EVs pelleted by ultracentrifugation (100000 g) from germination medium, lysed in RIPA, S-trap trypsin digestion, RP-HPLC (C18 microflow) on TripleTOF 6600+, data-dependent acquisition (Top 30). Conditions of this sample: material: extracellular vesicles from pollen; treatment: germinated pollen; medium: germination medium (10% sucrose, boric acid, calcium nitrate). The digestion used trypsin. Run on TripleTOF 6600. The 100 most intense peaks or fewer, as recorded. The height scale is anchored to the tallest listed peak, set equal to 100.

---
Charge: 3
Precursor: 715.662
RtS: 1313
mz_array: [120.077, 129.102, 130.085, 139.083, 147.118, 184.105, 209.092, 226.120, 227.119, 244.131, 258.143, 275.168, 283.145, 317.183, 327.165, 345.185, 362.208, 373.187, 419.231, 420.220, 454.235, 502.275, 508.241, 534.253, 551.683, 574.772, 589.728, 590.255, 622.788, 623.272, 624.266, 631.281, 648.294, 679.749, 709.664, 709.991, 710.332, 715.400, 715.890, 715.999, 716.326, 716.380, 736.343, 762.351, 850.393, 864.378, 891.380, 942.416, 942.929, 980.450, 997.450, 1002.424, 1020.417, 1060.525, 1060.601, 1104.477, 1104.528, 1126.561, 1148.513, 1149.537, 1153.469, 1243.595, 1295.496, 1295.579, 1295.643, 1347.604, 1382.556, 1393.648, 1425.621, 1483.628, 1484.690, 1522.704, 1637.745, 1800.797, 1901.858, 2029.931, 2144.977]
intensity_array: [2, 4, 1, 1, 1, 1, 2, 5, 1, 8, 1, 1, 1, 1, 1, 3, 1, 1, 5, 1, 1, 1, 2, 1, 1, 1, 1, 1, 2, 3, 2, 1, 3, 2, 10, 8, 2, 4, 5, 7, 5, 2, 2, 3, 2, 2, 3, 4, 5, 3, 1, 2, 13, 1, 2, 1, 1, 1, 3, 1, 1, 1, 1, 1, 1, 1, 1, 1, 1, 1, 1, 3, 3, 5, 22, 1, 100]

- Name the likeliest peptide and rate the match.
  DKTYDLNFKEENNDGSQK
Estimated confidence: high, 99%

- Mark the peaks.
  - 129.102: y_1-18
- 130.085: y_1-17
- 226.120: b_2-18
- 244.131: b_2
- 258.143: y_2-17
- 275.168: y_2
- 317.183: a_3
- 327.165: b_3-18
- 362.208: y_3
- 419.231: y_4
- 508.241: b_4
- 534.253: y_5
- 574.772: y_10^2+
- 623.272: b_5
- 648.294: y_6
- 709.664: precursor-18^3+
- 736.343: b_6
- 762.351: y_7
- 850.393: b_7
- 891.380: y_8
- 942.416: y_16-18^2+
- 942.929: y_16-17^2+
- 980.450: b_8-17
- 997.450: b_8
- 1002.424: y_9-18
- 1020.417: y_9
- 1148.513: y_10
- 1295.579: y_11
- 1522.704: y_13
- 1637.745: y_14
- 1800.797: y_15
- 1901.858: y_16
- 2029.931: y_17
- 2144.977: precursor

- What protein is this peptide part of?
  phosphopyruvate hydratase (CEY00_Acc03540, A0A2R6RSZ0), residues 261 to 278; it is shared, with other genes numbering 2.